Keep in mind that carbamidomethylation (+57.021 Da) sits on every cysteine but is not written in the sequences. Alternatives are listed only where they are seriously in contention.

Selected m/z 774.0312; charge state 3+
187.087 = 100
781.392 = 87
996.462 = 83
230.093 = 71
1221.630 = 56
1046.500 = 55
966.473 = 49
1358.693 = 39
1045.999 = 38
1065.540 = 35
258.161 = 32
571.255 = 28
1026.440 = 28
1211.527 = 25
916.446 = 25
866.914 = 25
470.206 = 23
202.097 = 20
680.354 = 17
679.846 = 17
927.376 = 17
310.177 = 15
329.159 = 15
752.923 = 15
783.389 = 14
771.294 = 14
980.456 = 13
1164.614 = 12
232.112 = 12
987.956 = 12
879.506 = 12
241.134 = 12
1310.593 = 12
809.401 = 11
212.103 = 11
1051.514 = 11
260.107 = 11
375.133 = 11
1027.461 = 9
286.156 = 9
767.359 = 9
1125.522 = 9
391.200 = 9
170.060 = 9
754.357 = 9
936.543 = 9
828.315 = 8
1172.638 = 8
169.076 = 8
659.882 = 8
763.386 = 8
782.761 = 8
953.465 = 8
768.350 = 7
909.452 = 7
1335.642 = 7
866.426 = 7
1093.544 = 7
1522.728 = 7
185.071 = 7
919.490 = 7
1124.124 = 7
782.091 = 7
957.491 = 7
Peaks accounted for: 310.177 is y2 +YK, 470.206 is y3 +C, 571.255 is y4 +T, 781.392 is y6 +PL, 391.200 is y6++, 909.452 is y7 +Q, 966.473 is y8 +G, 1065.540 is y9 +V, 1164.614 is y10 +V, 1221.630 is y11 +G, 1358.693 is y12 +H, 679.846 is y12++, 809.401 is y14++ +CV, 866.914 is y15++ +D, 916.446 is y16++ +V, 996.462 is y17++ +C, 1045.999 is y18++ +V, 230.093 is b1 +(carb)-W, 329.159 is b2 +V, 763.386 is y6-H2O, 987.956 is y17-NH3++, 202.097 is a1, 768.350 is parent-NH3+++, 232.112 is int(VC-CO), 260.107 is int(VC), 375.133 is int(CVD), 680.354 is y12++ isotope, 1046.500 is y18++ isotope
Interpretation: (carb)-WVCVDCVHGVVGQPLTCYK (99%)
Error: +5.1 ppm
Cleavages seen: 15 of 18
Protein match: DNA repair protein complementing XP-C cells (XPC, Q01831)
Residues: 542-560

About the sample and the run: The biological material was derived from Homo sapiens. Experimental condition: strain: U2OS; treatment: untreated; time: 0 h; extract: His10-SUMO-2 conjugate purification (denaturing). Digestion: trypsin. MS2 fragmentation method: HCD.